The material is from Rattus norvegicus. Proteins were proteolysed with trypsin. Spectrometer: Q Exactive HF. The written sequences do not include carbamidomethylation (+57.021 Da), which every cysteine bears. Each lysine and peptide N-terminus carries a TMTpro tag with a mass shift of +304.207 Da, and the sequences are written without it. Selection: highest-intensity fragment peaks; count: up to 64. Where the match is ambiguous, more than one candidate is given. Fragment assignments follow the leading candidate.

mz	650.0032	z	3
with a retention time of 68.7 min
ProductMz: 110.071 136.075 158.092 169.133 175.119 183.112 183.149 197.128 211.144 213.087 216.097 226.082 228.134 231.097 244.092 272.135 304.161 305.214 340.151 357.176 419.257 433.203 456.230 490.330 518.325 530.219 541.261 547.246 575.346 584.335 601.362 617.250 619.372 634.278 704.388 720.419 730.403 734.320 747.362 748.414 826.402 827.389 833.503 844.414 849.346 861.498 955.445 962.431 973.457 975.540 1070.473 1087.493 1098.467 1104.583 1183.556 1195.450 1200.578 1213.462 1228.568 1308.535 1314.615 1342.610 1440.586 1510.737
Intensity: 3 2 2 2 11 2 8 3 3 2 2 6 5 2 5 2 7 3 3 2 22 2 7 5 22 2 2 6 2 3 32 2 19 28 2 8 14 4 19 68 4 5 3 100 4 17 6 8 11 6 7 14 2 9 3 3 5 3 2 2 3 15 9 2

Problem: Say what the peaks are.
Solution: y1 at 175.119, y2 at 304.161, y3 at 433.203, y4 at 547.246, y5 at 634.278, y6 at 747.362, y7 at 844.414, y8 at 973.457, y9 at 1087.493, y10 at 1200.578, b1 at 419.257, b2 at 518.325, b3 at 619.372, b4 at 748.414, b5 at 861.498, b6 at 975.540, b7 at 1104.583, y1-17 at 158.092, y4-17 at 530.219, y5-17 at 617.250, y7-18 at 826.402, y7-17 at 827.389, y8-18 at 955.445, y9-17 at 1070.473, y10-17 at 1183.556, b3-18 at 601.362, b4-18 at 730.403, a2 at 490.330, a4 at 720.419, a5 at 833.503, internal PL-28 at 183.149, internal PL at 211.144, internal TE-18 at 213.087, internal NE-28 at 216.097, internal NE-18 at 226.082, internal LN at 228.134, internal TE at 231.097, internal NE at 244.092, internal ELN at 357.176, internal PLSNE at 541.261, whole tag at 305.214

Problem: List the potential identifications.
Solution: NVTELNEPLSNEER
Probability: 99%
Not ruled out: n/a

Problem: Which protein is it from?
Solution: 14-3-3 protein gamma (Ywhag, P61983), residues 29 to 42.

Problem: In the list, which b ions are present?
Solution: b1, b2, b3, b4, b5, b6 and b7.

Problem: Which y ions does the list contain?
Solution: y1, y2, y3, y4, y5, y6, y7, y8, y9 and y10.

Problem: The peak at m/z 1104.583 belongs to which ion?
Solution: The signal at m/z 1104.583 corresponds to b7, namely the first 7 residues (NVTELNE), charge 1+.